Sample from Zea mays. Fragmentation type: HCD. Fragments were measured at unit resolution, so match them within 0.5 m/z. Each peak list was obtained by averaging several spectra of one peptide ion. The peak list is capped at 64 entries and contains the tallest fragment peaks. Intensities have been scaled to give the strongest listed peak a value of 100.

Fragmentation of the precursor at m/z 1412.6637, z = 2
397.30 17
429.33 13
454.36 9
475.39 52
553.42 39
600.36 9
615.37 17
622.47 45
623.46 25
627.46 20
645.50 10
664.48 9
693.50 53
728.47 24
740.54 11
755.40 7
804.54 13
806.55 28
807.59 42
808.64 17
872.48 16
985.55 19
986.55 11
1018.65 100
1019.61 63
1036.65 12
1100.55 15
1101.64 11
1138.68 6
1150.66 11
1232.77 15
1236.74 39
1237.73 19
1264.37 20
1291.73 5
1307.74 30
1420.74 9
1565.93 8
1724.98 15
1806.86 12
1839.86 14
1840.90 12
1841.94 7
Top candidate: LPSPM[Oxidation]GESAVDC[Carbamidomethyl]GSLASMPDIAFTIGGK
Conf.: fairly confident
Molecular formula: C120H194N30O42S3 | Calculated monoisotopic mass: 2823.3129 Da | Cleavages seen: 12 of 27
Fragment matches: 475.39 [y5], 622.47 [y6], 693.50 [y7], 806.55 [y8], 1018.65 [y10], 1236.74 [y12], 1307.74 [y13], 1420.74 [y14], 1724.98 [y17], 1839.86 [y18], 1264.37 [y25++], 728.47 [b7], 985.55 [b10], 1100.55 [b11], 1806.86 [b18], 986.55 [b10 isotope], 1019.61 [y10 isotope], 1101.64 [b11 isotope], 1237.73 [y12 isotope], 1840.90 [y18 isotope]